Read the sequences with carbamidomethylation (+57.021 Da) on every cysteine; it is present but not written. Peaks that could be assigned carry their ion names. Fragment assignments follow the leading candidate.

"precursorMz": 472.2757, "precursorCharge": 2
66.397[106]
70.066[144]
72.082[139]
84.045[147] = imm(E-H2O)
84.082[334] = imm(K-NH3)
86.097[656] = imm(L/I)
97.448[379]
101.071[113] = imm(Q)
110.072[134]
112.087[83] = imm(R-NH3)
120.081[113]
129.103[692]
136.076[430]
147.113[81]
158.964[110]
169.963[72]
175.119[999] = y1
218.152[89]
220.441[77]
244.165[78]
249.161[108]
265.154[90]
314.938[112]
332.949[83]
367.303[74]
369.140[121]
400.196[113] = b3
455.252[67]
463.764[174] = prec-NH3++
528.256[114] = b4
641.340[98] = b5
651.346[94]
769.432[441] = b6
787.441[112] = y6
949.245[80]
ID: RNEQLKR 90%
Calculated mass: 942.5359 Da; Mass error: +1.0 ppm; Intensity explained: 49%; Bonds covered: 5 of 6; Neutral mass: 942.537 Da

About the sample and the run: Taxon: Mus musculus. The study asks whether activated Gαo directly binds effector proteins in the brain. Gαo complexes were immunopurified from mouse brain lysates pretreated with GDP or GTPγS, with control IgG immunoprecipitations as negative controls, in triplicate, and analysed by LC-MS/MS to find proteins enriched with active Gαo. Conditions of this sample: material: whole brain lysate immunoprecipitate; treatment: control IgG IP; extract: gel plug in-gel tryptic digest. Protease used: trypsin. Acquisition details: instrument Q Exactive Plus, fragmentation HCD.